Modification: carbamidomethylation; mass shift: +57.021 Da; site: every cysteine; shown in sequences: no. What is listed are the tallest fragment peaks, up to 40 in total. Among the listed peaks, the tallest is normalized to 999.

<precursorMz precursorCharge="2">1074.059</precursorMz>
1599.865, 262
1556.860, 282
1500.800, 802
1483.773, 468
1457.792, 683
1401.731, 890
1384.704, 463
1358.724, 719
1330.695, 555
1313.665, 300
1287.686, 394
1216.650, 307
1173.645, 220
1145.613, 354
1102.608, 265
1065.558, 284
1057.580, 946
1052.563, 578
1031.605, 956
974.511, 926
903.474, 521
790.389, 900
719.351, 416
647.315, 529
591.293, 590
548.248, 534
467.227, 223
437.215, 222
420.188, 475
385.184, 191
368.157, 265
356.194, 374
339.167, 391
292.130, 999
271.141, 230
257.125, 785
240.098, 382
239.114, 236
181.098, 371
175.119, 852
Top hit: YQQQVVANAK[+43.0058]ALAQGLMDR
Certainty: 90%
Mods: carbamylation on K10; Share of listed intensity explained: 62%; Protein: Serine hydroxymethyltransferase (glyA, A0A0S4KQC5); Protein's organism: Candidatus Nitrospira; Neutral mass: 2146.103 Da; Residues whose order the peaks leave open: Y1-Q2, G15-D18
Identified fragments:
1599.865, 262 y15
1556.860, 282 unknown
1500.800, 802 y14
1483.773, 468 y14-NH3
1457.792, 683 unknown
1401.731, 890 y13
1384.704, 463 y13-NH3
1358.724, 719 unknown
1330.695, 555 y12
1313.665, 300 y12-NH3
1287.686, 394 unknown
1216.650, 307 y11
1173.645, 220 unknown
1145.613, 354 y10
1102.608, 265 unknown
1065.558, 284 unknown
1057.580, 946 unknown
1052.563, 578 unknown
1031.605, 956 unknown
974.511, 926 y9
903.474, 521 y8
790.389, 900 y7
719.351, 416 y6
647.315, 529 b5
591.293, 590 y5
548.248, 534 b4
467.227, 223 unknown
437.215, 222 unknown
420.188, 475 b3
385.184, 191 int(QQQ)
368.157, 265 unknown
356.194, 374 int(QQV)
339.167, 391 unknown
292.130, 999 b2
271.141, 230 unknown
257.125, 785 int(QQ)
240.098, 382 unknown
239.114, 236 unknown
181.098, 371 unknown
175.119, 852 y1

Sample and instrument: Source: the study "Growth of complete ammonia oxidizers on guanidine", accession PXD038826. Material from Candidatus Nitrospira inopinata was analysed. Digestion enzyme: trypsin. Instrument = Q Exactive HF; fragmentation = HCD.